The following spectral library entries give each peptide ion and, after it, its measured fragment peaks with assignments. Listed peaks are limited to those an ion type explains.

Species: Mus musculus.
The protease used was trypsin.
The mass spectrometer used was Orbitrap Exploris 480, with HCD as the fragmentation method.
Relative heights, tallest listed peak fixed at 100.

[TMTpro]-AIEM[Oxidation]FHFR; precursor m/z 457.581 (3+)
120.081 55 immonium F
158.093 6 y1-NH3
175.120 41 y1
230.128 23 y3 2+
257.141 10 int FH-CO
277.087 4 int EM[Oxidation]
285.136 17 int FH
303.662 5 y4 2+
305.162 7 y2-NH3
305.216 20 intact tag
322.189 41 y2
348.258 17 a1
376.253 100 b1
436.248 7 precursor-CH4SO 3+
442.222 11 y3-NH3
459.248 50 y3
461.343 12 a2
489.338 62 b2
589.290 4 y4-NH3
590.385 8 a3
606.317 34 y4
618.381 50 b3
689.355 36 y5-CH4SO
701.419 10 b4-CH4SO
753.354 4 y5
765.418 5 b4
818.398 26 y6-CH4SO
882.393 4 y6
931.482 14 y7-CH4SO
Certainty: confident, 99%

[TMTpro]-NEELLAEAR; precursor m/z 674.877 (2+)
158.093 19 y1-NH3
175.120 100 y1
229.131 18 y2-NH3
246.157 100 y2
305.216 12 intact tag
375.201 11 y3
446.237 9 y4
520.305 8 a2
548.303 12 b2
559.322 11 y5
649.351 13 a3
672.406 40 y6
677.346 48 b3
762.435 10 a4
790.430 66 b4
801.450 29 y7
903.511 27 b5
930.491 10 y8
974.552 20 b6
1103.595 14 b7
Certainty: confident, 99%

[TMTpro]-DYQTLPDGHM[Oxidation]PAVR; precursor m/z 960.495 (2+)
175.120 27 y1
420.245 25 b1
442.281 20 y4
525.319 8 y5-CH4SO
583.309 15 b2
662.376 7 y6-CH4SO
666.338 11 b9 2+
683.374 12 a3
711.370 24 b3
719.401 100 y7-CH4SO
783.398 12 y7
794.409 9 b4-H2O
812.419 20 b4
907.497 8 b5-H2O
925.504 30 b5
928.494 83 precursor-CH4SO 2+
931.483 32 y9-CH4SO
951.986 6 precursor-NH3 2+
995.480 9 y9
1044.565 10 y10-CH4SO
1137.580 12 b7
1145.619 11 y11-CH4SO
1273.683 6 y12-CH4SO
1303.675 8 a9
1331.671 9 b9
1436.741 24 y13-CH4SO
Certainty: confident, 99%